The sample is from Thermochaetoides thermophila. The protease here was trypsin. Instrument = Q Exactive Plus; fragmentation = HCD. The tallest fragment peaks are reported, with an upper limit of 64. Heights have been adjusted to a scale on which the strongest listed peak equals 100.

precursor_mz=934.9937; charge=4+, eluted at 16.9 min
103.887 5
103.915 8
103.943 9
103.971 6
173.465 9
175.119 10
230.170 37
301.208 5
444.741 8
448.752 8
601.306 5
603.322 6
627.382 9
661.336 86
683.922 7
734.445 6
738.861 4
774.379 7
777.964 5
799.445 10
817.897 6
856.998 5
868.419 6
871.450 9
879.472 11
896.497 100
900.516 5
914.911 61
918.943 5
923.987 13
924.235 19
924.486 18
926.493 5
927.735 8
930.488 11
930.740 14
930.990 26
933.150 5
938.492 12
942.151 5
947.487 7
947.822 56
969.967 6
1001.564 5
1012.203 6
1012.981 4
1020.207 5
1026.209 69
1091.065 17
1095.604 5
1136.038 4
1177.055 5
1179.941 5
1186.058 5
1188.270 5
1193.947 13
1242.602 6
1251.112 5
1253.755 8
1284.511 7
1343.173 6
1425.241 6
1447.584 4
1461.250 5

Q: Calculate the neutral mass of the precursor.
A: It is 3735.946 Da, since (m/z − 1.00728) × 4 gives that value.

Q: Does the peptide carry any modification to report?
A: Yes. Modification(s): a TMT 6/10/11-plex tag on the N-terminus and a TMT 6/10/11-plex tag on K25.

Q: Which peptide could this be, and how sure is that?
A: [+229.1629]-AGSTDARPSESSTASTTTSSASTLK[+229.1629]PPVTQAQR (confidence 0.99)

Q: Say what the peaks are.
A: y1 = 175.119, y5 = 603.322, y7 = 799.445, y8 = 896.497, y8^2 = 448.752, y9 = 1253.755, y9^2 = 627.382, y10^2 = 683.922, y11^2 = 734.445, y12^2 = 777.964, y14^2 = 856.998, y15^2 = 900.516, y17^2 = 1001.564, y19^2 = 1095.604, y26^2 = 1425.241, y28^3 = 1026.209, b1 = 301.208, b5 = 661.336, b7^2 = 444.741, b10^2 = 601.306, b13^2 = 738.861, b14^2 = 774.379, b15^2 = 817.897, b16^2 = 868.419, b17^2 = 918.943, b19^2 = 1012.981, b23^2 = 1186.058, b24^2 = 1242.602, b25^3 = 947.822, y8-NH3 = 879.472, b7-NH3 = 871.450, b23-H2O^2 = 1177.055, b26-NH3^2 = 1461.250, precursor-H2O^4 = 930.488, precursor-NH3^4 = 930.740, intact tag = 230.170, precursor-NH3^4 13C = 930.990

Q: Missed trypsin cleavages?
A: None.

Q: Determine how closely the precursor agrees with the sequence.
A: A theoretical m/z of 934.9893 puts the error at +4.7 ppm.